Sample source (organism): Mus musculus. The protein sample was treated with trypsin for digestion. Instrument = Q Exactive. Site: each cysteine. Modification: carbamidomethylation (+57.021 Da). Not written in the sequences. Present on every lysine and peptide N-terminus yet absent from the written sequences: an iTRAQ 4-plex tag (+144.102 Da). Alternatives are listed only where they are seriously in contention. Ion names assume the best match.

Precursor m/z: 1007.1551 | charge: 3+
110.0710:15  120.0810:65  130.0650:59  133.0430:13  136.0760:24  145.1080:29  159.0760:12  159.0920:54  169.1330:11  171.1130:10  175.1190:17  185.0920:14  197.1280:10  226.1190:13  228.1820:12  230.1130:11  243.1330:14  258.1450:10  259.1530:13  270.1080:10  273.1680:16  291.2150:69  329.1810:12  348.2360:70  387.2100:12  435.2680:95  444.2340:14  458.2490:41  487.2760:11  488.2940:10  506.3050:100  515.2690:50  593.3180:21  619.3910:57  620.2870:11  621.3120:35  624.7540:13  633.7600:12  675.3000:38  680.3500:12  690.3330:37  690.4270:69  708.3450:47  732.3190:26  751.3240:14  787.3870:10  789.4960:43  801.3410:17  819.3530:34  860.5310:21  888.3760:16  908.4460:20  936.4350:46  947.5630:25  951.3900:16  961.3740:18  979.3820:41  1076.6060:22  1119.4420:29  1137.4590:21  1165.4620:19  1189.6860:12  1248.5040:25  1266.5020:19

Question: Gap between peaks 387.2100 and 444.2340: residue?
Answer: The two peaks differ by 57.0240; this matches glycine (G), residue mass 57.0215.

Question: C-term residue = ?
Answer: K = lysine.

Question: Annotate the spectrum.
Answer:
120.0810: imm F
133.0430: imm C(cam)
145.1080: tag ion
159.0760: int(TG)
159.0920: imm W
171.1130: int(AV)
230.1130: int(TGA)
243.1330: int(LE)
258.1450: int(SAV)
259.1530: b1
291.2150: y1
329.1810: int(SAVA)
348.2360: y2
387.2100: b2
435.2680: y3
444.2340: b3
487.2760: a4
488.2940: y4-H2O
506.3050: y4
515.2690: b4
619.3910: y5
675.3000: b5
690.4270: y6
732.3190: b6
789.4960: y7
801.3410: b7-H2O
819.3530: b7
860.5310: y8
947.5630: y9
951.3900: a8
961.3740: b8-H2O
979.3820: b8
1076.6060: y10
1165.4620: b9
1189.6860: y11
1248.5040: b10-H2O
1266.5020: b10

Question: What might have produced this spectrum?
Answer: NQGACGSCWTFSTTGALESAVAIASGK [high, 99%]

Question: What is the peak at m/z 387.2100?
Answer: mz=387.2100; ion=b2; description=the first 2 residues (NQ), charge 1+

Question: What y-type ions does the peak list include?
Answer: y1, y2, y3, y4, y5, y6, y7, y8, y9, y10 and y11.